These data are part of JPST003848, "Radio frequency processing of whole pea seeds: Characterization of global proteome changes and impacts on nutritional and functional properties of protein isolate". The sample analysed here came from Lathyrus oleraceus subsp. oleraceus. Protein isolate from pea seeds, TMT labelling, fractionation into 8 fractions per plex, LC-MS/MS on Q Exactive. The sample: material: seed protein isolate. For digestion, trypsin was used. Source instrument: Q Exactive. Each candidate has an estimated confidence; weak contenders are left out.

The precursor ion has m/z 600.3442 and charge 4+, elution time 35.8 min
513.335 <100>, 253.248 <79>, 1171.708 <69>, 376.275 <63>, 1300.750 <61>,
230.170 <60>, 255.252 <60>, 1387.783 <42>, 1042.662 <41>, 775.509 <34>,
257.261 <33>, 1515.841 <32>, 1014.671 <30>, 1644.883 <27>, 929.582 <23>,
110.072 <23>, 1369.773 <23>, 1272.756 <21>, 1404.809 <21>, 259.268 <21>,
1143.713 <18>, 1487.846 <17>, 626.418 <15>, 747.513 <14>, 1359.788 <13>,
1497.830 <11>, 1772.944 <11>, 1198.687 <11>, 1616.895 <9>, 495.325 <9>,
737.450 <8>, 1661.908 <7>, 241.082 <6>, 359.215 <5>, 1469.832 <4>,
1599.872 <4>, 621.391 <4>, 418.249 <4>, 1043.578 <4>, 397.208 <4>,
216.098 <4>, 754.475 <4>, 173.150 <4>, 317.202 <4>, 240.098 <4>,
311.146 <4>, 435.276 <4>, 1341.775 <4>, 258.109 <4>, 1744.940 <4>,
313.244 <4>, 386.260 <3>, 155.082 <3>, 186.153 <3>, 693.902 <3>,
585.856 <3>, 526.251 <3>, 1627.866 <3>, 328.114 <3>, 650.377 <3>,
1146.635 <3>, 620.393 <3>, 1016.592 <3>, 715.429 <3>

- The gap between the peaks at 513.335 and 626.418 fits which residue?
  The residue mass of leucine or isoleucine (L/I) is 113.084, which matches the gap of 113.083.

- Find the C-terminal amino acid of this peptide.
  It is lysine (K).

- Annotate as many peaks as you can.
  513.335: y2
1171.708: b7
376.275: y1
1300.750: b8
230.170: cleaved tag
1387.783: b9
1042.662: b6
775.509: b3
1515.841: b10
1014.671: a6
1644.883: b11
929.582: b5
110.072: imm. H
1369.773: b9-H2O
1272.756: a8
1143.713: a7
1487.846: a10
626.418: y3
747.513: a3
1359.788: a9
1497.830: b10-H2O
1772.944: b12
1616.895: a11
495.325: y2-H2O
737.450: y4-NH3
418.249: b2
397.208: int(PGLE)
216.098: int(SQ)
754.475: y4
317.202: b1
240.098: int(QE-H2O)
258.109: int(QE)
1744.940: a12
155.082: int(PG)
526.251: int(PGLEE)
1627.866: b11-NH3

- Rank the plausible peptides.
  (+229.16)-STK(+229.16)PGLEESQEQIHK(+229.16) (0.99)